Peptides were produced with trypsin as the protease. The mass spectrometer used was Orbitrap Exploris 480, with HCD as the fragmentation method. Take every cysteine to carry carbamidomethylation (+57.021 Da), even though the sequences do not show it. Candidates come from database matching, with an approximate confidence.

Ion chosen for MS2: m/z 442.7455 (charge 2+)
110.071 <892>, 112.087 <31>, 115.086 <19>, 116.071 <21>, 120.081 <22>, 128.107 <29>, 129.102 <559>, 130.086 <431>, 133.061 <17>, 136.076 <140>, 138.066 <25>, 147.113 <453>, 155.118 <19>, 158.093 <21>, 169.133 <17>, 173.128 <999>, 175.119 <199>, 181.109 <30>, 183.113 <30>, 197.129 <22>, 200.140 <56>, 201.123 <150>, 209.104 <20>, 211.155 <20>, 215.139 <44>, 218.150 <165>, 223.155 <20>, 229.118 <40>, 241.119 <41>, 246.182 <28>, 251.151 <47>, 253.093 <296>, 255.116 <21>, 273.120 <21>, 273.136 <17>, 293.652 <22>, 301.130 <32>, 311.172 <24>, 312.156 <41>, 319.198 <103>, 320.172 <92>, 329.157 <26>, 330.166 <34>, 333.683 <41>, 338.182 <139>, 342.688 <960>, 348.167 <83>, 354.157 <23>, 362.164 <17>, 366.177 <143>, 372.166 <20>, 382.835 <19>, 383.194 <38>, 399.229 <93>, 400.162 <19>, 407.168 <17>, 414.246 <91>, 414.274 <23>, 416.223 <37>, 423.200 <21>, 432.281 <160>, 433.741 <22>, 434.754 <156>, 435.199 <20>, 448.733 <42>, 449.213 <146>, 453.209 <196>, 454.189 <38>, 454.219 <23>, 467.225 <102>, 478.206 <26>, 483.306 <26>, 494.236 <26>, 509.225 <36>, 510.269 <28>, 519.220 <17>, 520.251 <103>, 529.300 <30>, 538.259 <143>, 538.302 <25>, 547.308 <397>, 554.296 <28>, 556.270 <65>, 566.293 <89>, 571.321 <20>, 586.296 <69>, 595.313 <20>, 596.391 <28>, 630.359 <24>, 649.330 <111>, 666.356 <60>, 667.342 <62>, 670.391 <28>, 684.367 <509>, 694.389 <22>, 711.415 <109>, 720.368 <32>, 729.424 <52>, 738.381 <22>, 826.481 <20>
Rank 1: SLHDLTAK - 0.99
Mods: none; Calculated monoisotopic mass: 883.4763 Da; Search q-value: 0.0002; Order not fixed by the main ion series: none
Peak identities: 110.071 = imm. H; 129.102 = y1-H2O; 130.086 = y1-NH3; 147.113 = y1; 173.128 = a2; 183.113 = b2-H2O; 197.129 = internal LT-H2O; 200.140 = y2-H2O; 201.123 = b2; 215.139 = internal LT; 218.150 = y2; 223.155 = internal LH-CO; 229.118 = internal DL; 251.151 = internal LH; 253.093 = internal HD; 312.156 = internal DLT-H2O; 319.198 = y3; 320.172 = b3-H2O; 330.166 = internal DLT; 333.683 = y6-H2O 2+; 338.182 = b3; 342.688 = y6 2+; 366.177 = internal LHD; 399.229 = y7 2+; 414.274 = y4-H2O; 432.281 = y4; 433.741 = precursor-H2O 2+; 435.199 = b4-H2O; 453.209 = b4; 467.225 = internal HDLT; 529.300 = y5-H2O; 538.302 = a5; 547.308 = y5; 566.293 = b5; 649.330 = b6-H2O; 666.356 = y6-H2O; 667.342 = b6; 684.367 = y6; 720.368 = b7-H2O; 738.381 = b7